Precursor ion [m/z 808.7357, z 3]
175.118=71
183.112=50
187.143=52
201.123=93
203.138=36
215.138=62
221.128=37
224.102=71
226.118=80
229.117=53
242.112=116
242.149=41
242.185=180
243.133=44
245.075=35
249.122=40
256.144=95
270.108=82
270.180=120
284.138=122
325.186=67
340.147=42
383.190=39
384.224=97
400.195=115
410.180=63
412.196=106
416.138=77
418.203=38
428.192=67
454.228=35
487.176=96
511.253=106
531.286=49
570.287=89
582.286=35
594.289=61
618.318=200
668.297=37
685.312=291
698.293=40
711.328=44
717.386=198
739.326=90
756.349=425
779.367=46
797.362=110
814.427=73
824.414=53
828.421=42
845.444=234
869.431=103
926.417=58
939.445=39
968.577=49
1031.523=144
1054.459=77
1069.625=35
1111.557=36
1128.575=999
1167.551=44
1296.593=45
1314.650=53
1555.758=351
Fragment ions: {"175.118": "y1", "418.203": "y3", "531.286": "y4", "618.318": "y5", "717.386": "y6", "845.444": "y7", "1031.523": "y8", "1128.575": "y9", "1314.650": "y10", "1555.758": "y13", "270.180": "b2", "384.224": "b3", "570.287": "b5", "685.312": "b6", "756.349": "b7", "869.431": "b8", "400.195": "y3-H2O", "828.421": "y7-NH3", "1111.557": "y9-NH3", "739.326": "b7-NH3", "242.185": "a2", "183.112": "int. SL-H2O", "201.123": "int. SL", "224.102": "int. PGS-H2O", "242.112": "int. PGS", "242.149": "int. LQ", "245.075": "int. ED", "256.144": "int. WP-CO", "284.138": "int. WP", "412.196": "int. PWQ", "416.138": "int. NGED", "428.192": "int. PGSW"}
Call: (+57.02)-IVNGEDAIPGSWPWQVSLQDR - fair
Observed mass: 2423.185 Da

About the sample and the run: The biological source of the sample is Mus musculus. Sample details: strain: NOD; material: pancreatic islets. Digest: trypsin. The mass spectrometer used for acquisition was timsTOF. Fragment peaks have been charge-reduced to 1+ wherever their charge could be determined.